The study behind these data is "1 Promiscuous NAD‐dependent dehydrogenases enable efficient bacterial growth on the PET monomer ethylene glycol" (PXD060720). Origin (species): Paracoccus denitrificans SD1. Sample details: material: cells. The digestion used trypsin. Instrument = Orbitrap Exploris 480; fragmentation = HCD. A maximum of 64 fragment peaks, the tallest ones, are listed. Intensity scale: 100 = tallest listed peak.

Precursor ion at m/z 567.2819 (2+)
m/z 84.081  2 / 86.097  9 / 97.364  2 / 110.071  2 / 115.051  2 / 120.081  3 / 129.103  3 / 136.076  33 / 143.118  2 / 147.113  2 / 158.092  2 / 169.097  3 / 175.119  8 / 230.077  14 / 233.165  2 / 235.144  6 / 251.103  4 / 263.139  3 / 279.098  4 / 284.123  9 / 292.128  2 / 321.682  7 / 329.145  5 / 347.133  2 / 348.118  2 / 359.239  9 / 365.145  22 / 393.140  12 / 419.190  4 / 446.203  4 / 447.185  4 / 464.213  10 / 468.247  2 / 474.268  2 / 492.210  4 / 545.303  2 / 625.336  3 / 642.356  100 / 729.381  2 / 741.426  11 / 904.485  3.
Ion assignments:
| m/z | ion |
|---|---|
| 642.36 | y6 |
| 136.08 | imm Y |
| 365.15 | a4 |
| 230.08 | b3 |
| 393.14 | b4 |
| 741.43 | y7 |
| 464.21 | a5 |
| 284.12 | internal PAD |
| 86.10 | imm L/I |
| 359.24 | y3 |
| 175.12 | y1 |
| 321.68 | y6^2 |
| 235.14 | internal YV-CO |
| 279.10 | internal DY |
| 251.10 | internal DY-CO |
| 492.21 | b5 |
| 625.34 | y6-NH3 |
| 169.10 | internal PA |
| 904.49 | y8 |
| 263.14 | internal YV |
| 115.05 | b2 |
| 158.09 | y1-NH3 |
| 545.30 | y5 |
| 474.27 | y4 |
| 468.25 | internal PADLA |
Ranking: {"GGDYVPADLAR": "confident, 99%"}
Modifications: none
Molecular formula: C49H76N14O17
Calculated mass: 1132.5513 Da
Mass error: -1.8 ppm
Matched intensity: 87%
Protein: Two component transcriptional regulator, LuxR family (Pden_1784, A1B2Y7)
Position in protein: 132-142
Taxon: Paracoccus denitrificans
Order taken from the database: L9-A10